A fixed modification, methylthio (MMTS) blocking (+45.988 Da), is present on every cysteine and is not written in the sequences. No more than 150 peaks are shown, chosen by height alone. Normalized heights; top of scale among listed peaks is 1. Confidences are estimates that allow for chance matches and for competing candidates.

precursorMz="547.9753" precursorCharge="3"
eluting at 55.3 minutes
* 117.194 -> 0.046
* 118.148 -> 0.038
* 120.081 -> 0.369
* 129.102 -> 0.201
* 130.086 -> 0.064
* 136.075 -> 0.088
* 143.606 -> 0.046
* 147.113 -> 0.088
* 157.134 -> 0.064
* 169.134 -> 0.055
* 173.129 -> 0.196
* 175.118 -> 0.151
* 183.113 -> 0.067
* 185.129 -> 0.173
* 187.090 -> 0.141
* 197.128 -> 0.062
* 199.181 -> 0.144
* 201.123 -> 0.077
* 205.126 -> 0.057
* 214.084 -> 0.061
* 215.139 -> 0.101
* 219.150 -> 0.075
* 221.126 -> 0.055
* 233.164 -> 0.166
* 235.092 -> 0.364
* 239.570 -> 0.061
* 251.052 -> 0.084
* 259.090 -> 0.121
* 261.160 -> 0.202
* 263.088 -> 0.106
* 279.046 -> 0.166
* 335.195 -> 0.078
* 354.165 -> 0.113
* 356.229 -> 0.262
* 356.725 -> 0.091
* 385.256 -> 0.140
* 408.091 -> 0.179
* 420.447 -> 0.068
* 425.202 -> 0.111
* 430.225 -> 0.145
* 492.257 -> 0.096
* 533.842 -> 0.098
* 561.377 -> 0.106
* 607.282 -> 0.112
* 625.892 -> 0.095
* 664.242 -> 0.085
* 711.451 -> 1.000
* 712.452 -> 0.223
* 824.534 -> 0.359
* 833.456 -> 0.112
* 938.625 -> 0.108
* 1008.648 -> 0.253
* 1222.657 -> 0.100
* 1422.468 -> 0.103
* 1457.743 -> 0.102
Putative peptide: ICEEIAIIPTKPLR
Estimated confidence: 99%
Competing matches: none
Mods: only the fixed ones | Elemental formula: C73H128N18O20S2 | Monoisotopic mass: 1640.8994 Da | Error: +2.9 ppm | Bonds covered: 8 of 13 | Protein's organism: Diaphorina citri | Neutral mass: 1640.904 Da
Peak labels: 175.118 (y1+), 385.256 (y3+), 711.451 (y6+), 356.229 (y6++), 824.534 (y7+), 1008.648 (y9+), 561.377 (y10++), 625.892 (y11++), 263.088 (b2+), 235.092 (a2+), 408.091 (CEE internal), 712.452 (y6+ isotope)

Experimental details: The origin of the sample is Diaphorina citri. enzyme=trypsin. Which instrument? Q Exactive.